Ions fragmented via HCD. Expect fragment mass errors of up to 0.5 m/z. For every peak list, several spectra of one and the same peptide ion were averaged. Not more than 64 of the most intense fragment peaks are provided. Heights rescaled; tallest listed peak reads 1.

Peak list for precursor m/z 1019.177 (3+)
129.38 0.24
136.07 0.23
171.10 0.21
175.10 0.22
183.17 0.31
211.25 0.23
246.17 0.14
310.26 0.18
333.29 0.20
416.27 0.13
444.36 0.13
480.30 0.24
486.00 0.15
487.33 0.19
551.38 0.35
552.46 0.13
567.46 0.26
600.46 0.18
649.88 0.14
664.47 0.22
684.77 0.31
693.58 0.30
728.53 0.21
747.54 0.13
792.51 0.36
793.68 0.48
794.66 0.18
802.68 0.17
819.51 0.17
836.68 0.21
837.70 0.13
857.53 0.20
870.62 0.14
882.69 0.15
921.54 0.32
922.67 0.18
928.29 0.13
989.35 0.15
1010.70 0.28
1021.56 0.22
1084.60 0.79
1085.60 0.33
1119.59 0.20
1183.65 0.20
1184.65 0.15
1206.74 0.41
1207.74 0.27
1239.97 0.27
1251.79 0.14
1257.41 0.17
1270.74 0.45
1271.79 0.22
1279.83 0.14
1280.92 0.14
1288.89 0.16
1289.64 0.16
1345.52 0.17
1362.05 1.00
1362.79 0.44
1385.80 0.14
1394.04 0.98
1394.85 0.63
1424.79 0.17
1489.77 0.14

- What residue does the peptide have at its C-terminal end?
  R, arginine.

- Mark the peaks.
  * 175.10 = y1 +R
* 333.29 = y3 +GT
* 480.30 = y4 +M(ox)
* 551.38 = y5 +A
* 664.47 = y6 +L
* 792.51 = y7 +Q
* 921.54 = y8 +E
* 1084.60 = y9 +Y
* 1183.65 = y10 +V
* 1270.74 = y11 +S
* 1345.52 = y23(2+)
* 1394.04 = y24(2+) +P
* 171.10 = b2 +IG
* 836.68 = b8
* 1279.83 = b12
* 1362.05 = b24(2+)
* 928.29 = b17-H2O(2+)
* 1288.89 = y22(2+) or b23(2+)
* 136.07 = immonium Y
* 552.46 = y5 13C
* 837.70 = b8 13C
* 922.67 = y8 13C
* 1085.60 = y9 13C
* 1184.65 = y10 13C
* 1271.79 = y11 13C
* 1280.92 = b12 13C

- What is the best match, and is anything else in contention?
  IGVPLVTRPFAQC(cam)QSMSVYEQLAM(ox)GTR
Estimated confidence: 99%

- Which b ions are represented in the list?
  b2, b8, b12 and b24.

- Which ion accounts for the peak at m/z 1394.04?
  m/z 1394.04 is assigned as y24(2+), that is, the last 24 residues (PLVTRPFAQCQSMSVYEQLAMGTR), charge 2+.